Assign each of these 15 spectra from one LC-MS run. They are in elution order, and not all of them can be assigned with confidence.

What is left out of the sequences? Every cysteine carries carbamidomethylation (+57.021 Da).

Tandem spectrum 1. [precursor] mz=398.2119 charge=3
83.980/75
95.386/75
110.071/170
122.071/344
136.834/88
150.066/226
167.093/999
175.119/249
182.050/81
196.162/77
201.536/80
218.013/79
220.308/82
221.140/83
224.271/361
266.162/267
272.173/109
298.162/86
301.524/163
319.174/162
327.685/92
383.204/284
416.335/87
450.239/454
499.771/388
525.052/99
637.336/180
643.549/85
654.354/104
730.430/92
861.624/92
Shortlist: no reliable match

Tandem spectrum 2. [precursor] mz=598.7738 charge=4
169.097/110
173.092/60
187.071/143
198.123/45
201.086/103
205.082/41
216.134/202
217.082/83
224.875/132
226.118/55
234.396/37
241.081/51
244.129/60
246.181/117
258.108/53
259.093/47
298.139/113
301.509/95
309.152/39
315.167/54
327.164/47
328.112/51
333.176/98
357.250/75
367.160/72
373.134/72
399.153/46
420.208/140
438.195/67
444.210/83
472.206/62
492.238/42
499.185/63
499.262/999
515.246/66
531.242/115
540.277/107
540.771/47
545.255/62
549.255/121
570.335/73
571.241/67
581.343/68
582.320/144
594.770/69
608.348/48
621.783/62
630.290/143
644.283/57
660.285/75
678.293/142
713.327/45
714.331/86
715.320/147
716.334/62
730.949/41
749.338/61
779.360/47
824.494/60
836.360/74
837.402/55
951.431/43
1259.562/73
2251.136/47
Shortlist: unidentified

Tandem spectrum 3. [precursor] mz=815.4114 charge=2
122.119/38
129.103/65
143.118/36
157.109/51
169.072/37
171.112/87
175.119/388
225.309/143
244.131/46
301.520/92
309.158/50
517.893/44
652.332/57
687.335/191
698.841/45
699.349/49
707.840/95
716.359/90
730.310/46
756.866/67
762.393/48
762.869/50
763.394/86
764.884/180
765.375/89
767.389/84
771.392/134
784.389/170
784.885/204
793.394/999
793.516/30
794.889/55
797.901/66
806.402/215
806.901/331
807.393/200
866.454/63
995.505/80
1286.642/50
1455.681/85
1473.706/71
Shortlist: unassigned

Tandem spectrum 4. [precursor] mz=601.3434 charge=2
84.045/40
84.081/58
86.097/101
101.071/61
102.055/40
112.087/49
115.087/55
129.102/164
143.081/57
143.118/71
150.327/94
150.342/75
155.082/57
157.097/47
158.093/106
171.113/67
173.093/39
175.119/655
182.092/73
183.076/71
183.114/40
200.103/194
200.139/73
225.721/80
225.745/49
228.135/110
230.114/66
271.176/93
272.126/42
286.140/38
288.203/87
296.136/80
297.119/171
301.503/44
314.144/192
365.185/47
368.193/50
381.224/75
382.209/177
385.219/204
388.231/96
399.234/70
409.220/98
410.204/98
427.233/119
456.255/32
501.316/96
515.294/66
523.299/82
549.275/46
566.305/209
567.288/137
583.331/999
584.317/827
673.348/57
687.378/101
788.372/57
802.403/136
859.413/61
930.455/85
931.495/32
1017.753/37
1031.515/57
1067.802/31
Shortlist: no reliable match

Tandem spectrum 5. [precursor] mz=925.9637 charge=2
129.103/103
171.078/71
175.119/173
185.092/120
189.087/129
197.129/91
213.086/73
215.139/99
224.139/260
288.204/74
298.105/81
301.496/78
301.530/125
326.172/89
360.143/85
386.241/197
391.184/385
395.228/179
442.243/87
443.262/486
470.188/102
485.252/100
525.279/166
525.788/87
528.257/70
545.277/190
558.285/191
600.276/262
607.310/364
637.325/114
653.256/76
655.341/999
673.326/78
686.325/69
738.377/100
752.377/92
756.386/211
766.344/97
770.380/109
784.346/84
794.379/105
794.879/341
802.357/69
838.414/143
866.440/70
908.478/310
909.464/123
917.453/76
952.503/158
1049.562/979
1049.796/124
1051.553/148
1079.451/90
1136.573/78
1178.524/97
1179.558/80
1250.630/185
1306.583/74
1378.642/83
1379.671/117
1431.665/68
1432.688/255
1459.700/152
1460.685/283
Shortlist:
1) VWWERLNDFWMLR 55%
Peak annotations:
- 175.119: y_1
- 288.204: y_2
- 752.377: y_5
- 917.453: precursor-NH3++
- 1250.630: y_9
- 1379.671: y_10
- 1432.688: b_10

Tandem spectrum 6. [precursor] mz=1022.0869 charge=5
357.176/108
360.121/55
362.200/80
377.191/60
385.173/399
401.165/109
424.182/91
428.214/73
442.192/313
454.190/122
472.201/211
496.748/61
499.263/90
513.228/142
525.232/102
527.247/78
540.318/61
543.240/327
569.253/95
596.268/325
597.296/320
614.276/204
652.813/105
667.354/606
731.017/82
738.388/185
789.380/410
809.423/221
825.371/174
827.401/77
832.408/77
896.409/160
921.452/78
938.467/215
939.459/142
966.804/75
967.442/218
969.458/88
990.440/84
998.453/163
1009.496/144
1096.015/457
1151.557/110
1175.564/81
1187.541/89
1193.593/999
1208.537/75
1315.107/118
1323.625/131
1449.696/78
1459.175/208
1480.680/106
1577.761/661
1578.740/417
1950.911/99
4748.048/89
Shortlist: none found

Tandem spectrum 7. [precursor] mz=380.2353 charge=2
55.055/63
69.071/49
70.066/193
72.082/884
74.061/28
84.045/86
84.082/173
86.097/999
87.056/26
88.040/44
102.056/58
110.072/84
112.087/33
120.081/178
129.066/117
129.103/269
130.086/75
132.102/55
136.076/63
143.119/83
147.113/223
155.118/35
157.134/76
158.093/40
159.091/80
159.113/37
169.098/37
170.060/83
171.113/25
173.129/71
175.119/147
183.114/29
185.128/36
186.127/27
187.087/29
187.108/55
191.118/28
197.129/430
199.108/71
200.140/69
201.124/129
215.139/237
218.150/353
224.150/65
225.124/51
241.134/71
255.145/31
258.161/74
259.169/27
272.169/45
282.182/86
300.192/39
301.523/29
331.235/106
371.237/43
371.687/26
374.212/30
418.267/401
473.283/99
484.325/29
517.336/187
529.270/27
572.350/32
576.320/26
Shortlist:
1) EIVSLAK 90%
Modified residues: none; Matched intensity: 63%; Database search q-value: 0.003; Organism: Streptomyces peucetius
Peak annotations:
- 72.082: immonium V
- 84.045: immonium E-H2O
- 84.082: immonium K-NH3
- 86.097: immonium L/I
- 102.056: a_1
- 129.103: y_1-H2O
- 130.086: y_1-NH3
- 147.113: y_1
- 157.134: LA-CO internal
- 159.113: VS-CO internal
- 169.098: VS-H2O internal
- 185.128: LA internal
- 187.108: VS internal
- 200.140: y_2-H2O
- 201.124: y_2-NH3
- 215.139: a_2
- 218.150: y_2
- 225.124: b_2-H2O
- 259.169: y_5++
- 282.182: IVS-H2O internal
- 300.192: IVS internal
- 331.235: y_3
- 418.267: y_4
- 517.336: y_5

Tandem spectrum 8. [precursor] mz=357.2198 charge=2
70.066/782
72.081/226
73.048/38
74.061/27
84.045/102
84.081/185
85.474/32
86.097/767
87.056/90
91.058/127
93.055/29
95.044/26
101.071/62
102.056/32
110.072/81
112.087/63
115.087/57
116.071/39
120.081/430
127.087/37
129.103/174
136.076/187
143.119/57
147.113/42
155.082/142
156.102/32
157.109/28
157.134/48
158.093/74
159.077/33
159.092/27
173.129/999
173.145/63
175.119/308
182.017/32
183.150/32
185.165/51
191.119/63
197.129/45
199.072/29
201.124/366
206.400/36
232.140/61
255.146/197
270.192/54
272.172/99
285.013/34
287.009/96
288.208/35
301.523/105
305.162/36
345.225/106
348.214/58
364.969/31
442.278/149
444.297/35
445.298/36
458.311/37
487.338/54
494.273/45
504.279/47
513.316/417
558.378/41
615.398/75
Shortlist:
1) SLAGLPR 60%
Peak annotations:
- 70.066: immonium P
- 86.097: immonium L/I
- 112.087: immonium R-NH3
- 157.109: y_1-H2O
- 158.093: y_1-NH3
- 173.129: a_2
- 175.119: y_1
- 201.124: b_2
- 255.146: y_2-NH3
- 272.172: y_2
- 348.214: precursor-H2O++
- 442.278: y_4
- 513.316: y_5

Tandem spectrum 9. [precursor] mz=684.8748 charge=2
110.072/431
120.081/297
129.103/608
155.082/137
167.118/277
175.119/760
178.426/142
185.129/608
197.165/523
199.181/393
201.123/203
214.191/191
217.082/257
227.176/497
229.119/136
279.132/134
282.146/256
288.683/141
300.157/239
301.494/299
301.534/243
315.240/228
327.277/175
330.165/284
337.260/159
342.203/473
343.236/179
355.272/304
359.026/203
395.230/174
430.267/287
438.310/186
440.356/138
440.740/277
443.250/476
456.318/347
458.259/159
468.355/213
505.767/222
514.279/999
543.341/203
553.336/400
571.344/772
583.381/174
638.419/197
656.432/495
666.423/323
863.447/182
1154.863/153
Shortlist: unknown

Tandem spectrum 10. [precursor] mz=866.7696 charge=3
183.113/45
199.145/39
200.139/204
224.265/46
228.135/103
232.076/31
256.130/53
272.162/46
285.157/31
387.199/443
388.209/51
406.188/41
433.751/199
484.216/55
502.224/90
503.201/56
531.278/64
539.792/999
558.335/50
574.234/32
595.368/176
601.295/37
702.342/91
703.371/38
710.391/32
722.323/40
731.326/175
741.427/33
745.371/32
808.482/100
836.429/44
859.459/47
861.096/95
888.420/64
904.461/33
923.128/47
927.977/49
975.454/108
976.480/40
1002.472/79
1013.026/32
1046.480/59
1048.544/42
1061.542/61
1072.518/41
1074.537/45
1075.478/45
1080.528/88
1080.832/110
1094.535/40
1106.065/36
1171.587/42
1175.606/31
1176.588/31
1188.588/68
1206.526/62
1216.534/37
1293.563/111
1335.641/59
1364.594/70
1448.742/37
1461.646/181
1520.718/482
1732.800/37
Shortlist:
1) ACRDAGIASVAVYADPDRDALHVR 99%
Modified residues: only the fixed ones; Matched intensity: 47%; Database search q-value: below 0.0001; Organism: Streptomyces peucetius
Peak annotations:
- 232.076: b_2
- 272.162: IAS internal
- 433.751: y_7++
- 484.216: DPDR internal
- 503.201: b_4
- 531.278: y_9-NH3++
- 539.792: y_9++
- 574.234: b_5
- 595.368: y_5
- 710.391: y_6
- 861.096: precursor-NH3+++
- 927.977: y_17++
- 1002.472: b_19++
- 1013.026: y_19++
- 1048.544: y_20++
- 1061.542: y_9-NH3
- 1072.518: b_11
- 1094.535: b_21++
- 1106.065: y_21++
- 1171.587: b_12
- 1175.606: y_10-H2O
- 1176.588: y_10-NH3
- 1520.718: b_15
- 1732.800: b_17

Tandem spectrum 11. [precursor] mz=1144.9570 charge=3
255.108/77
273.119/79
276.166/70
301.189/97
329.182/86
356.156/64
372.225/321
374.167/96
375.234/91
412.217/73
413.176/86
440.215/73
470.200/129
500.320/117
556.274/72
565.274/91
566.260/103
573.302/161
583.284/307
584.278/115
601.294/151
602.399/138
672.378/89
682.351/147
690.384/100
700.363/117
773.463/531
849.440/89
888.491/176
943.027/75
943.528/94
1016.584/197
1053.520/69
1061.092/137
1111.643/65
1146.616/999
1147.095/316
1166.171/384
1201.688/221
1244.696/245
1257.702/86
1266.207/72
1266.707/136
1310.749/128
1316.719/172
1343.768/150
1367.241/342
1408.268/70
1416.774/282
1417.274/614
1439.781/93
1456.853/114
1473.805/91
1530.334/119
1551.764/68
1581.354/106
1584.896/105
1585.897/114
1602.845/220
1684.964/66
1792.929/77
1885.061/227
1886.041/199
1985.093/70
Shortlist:
1) GSQTGGIVTTEAPIHVSNVQLVVEKDGNKVVTR 99%
Modified residues: none; Matched intensity: 64%; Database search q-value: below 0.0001
Peak annotations:
- 255.108: b_3-H2O
- 273.119: b_3
- 276.166: y_2
- 329.182: TGGI internal
- 356.156: b_4-H2O
- 374.167: b_4
- 375.234: y_3
- 413.176: b_5-H2O
- 470.200: b_6-H2O
- 573.302: a_7
- 583.284: b_7-H2O
- 584.278: b_7-NH3
- 601.294: b_7
- 602.399: y_5
- 672.378: y_12++
- 682.351: b_8-H2O
- 700.363: b_8
- 773.463: y_7
- 888.491: y_8
- 943.027: y_17++
- 943.528: y_17++ 13C
- 1016.584: y_9
- 1061.092: y_19++
- 1166.171: y_21++
- 1201.688: y_22++
- 1244.696: y_11
- 1257.702: y_23-NH3++
- 1266.207: y_23++
- 1266.707: y_23++ 13C
- 1316.719: y_24++
- 1343.768: y_12
- 1367.241: y_25++
- 1408.268: y_26-NH3++
- 1416.774: y_26++
- 1417.274: y_26++ 13C
- 1456.853: y_13
- 1530.334: y_29++
- 1584.896: y_14
- 1585.897: y_14 13C
- 1885.061: y_17

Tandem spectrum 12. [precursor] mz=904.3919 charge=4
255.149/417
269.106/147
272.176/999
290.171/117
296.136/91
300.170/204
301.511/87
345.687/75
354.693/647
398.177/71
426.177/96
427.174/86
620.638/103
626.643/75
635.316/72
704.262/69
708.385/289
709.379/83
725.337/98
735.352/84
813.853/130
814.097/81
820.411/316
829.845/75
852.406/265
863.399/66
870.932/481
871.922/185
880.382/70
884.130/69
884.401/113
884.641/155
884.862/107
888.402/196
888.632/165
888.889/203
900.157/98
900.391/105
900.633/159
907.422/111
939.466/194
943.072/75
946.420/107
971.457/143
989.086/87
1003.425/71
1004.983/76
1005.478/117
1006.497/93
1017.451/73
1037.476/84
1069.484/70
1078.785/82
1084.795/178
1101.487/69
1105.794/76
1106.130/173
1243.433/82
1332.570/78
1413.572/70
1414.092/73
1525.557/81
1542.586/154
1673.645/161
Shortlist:
1) WISSNHYDCSYEMHTGLAEM(+15.99)YVTDERFTR 90%
Modified residues: oxidation on M20; Matched intensity: 52%; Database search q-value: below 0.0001
Peak annotations:
- 269.106: MH internal
- 272.176: a_2
- 290.171: y_4++
- 296.136: HTG internal
- 300.170: b_2
- 345.687: y_5-H2O++
- 354.693: y_5++
- 427.174: MHTG internal
- 708.385: y_5
- 725.337: b_6
- 820.411: y_14-CH4SO++
- 852.406: y_14++
- 888.402: b_7
- 907.422: y_7-NH3
- 939.466: y_16-CH4SO++
- 971.457: y_16++
- 1003.425: b_8
- 1006.497: y_8-NH3
- 1101.487: y_18++
- 1105.794: y_27+++
- 1106.130: y_27+++ 13C
- 1413.572: b_11
- 1525.557: b_12-NH3
- 1542.586: b_12
- 1673.645: b_13

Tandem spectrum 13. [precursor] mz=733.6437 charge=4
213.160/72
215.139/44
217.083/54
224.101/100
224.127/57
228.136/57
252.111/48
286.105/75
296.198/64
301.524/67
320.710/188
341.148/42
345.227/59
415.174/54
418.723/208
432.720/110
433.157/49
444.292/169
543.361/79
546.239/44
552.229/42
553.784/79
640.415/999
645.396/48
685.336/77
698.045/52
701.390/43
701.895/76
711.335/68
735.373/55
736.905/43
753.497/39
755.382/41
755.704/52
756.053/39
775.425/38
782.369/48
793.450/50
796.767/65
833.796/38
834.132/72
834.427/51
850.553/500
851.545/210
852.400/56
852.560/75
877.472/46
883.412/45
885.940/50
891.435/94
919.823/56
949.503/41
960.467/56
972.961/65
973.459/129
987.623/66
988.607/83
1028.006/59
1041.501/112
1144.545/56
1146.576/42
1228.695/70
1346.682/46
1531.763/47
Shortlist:
1) SSEELIRAEETTLAHNYHPLPVVVAR 99%
Modified residues: none; Matched intensity: 59%; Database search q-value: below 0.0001; Organism: Streptomyces peucetius
Peak annotations:
- 215.139: TL internal
- 217.083: SE internal
- 252.111: HN internal
- 286.105: b_3-H2O
- 296.198: PVV internal
- 320.710: y_6++
- 345.227: y_3
- 415.174: HNY internal
- 433.157: b_4
- 444.292: y_4
- 543.361: y_5
- 546.239: b_5
- 552.229: HNYH internal
- 640.415: y_6
- 701.390: y_12++
- 736.905: y_13++
- 753.497: y_7
- 793.450: y_14++
- 833.796: y_22+++
- 834.132: y_22+++ 13C
- 834.427: b_15++
- 850.553: y_8
- 891.435: b_16++
- 919.823: b_25+++
- 972.961: b_17++
- 973.459: b_17++ 13C
- 987.623: y_9
- 1041.501: b_18++
- 1144.545: b_10
- 1146.576: b_20++

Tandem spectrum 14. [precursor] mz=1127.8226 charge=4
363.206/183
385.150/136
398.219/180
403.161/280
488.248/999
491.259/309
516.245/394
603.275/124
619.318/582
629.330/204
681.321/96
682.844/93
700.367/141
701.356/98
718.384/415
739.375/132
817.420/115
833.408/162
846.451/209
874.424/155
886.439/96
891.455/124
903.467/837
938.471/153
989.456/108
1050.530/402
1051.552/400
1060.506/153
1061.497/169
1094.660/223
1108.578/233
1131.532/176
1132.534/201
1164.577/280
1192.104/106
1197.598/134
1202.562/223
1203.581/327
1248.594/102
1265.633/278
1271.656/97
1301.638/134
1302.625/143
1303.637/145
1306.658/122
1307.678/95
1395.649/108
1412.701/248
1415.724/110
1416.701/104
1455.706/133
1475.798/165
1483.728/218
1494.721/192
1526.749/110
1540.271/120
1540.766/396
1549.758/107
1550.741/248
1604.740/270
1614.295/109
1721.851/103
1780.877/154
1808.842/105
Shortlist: none found

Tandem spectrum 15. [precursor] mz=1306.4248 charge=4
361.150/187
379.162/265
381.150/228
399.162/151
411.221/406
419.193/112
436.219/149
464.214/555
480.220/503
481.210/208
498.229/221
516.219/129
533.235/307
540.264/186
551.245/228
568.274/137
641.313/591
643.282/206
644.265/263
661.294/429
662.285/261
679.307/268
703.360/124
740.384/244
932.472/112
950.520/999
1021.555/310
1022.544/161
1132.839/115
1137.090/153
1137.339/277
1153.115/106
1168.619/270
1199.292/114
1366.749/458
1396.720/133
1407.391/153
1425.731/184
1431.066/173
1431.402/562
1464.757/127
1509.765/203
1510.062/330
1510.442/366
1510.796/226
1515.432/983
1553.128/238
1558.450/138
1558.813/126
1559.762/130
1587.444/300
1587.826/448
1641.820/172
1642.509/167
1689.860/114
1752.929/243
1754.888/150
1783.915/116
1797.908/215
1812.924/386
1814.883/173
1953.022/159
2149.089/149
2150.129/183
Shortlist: none found

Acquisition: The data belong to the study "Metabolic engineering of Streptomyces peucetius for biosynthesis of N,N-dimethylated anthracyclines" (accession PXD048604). The sample was taken from Streptomyces peucetius subsp. caesius. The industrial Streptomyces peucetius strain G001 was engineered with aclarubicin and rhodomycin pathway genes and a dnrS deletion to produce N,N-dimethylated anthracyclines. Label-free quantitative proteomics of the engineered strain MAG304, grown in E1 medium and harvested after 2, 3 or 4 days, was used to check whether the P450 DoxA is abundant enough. enzyme=trypsin. Instrument: Q Exactive HF (fragmentation by HCD).